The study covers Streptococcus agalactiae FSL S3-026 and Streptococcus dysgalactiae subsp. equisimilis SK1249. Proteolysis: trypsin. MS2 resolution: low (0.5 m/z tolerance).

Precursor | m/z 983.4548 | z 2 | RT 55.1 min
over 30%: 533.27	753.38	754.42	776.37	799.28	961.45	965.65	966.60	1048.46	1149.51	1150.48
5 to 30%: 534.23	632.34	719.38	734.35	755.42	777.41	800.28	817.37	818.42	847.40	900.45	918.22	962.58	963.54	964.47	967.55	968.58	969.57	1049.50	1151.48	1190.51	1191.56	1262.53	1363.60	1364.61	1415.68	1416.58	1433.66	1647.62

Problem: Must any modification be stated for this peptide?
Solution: No, there is none to report.

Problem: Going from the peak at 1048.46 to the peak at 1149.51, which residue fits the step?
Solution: The spacing comes out at 101.05. That corresponds to threonine (T), residue mass 101.05.

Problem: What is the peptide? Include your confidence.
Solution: NDLEMTITSNAGSVDVDGK (confidence 99%)

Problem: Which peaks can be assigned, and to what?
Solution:
y(5) 533.27
y(6) 632.34
y(7) 719.38
y(8) 776.37
y(9) 847.40
y(10) 961.45
y(11) 1048.46
y(12) 1149.51
y(13) 1262.53
y(14) 1363.60
b(7) 817.37
b(11) 1190.51
b(14) 1433.66
b(16) 1647.62
b(7)-H2O 799.28
b(8)-H2O 900.45
b(14)-H2O 1415.68
b(14)-NH3 1416.58
y(5) M+1 534.23
y(8) M+1 777.41
b(7) M+1 818.42
y(10) M+1 962.58
y(11) M+1 1049.50
y(12) M+1 1150.48
b(11) M+1 1191.56
y(14) M+1 1364.61

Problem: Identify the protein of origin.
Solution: Lipoprotein (NCTC8184_00521, A0A0H1EFF3, Streptococcus agalactiae), residues 38 to 56.

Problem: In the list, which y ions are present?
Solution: y5, y6, y7, y8, y9, y10, y11, y12, y13 and y14.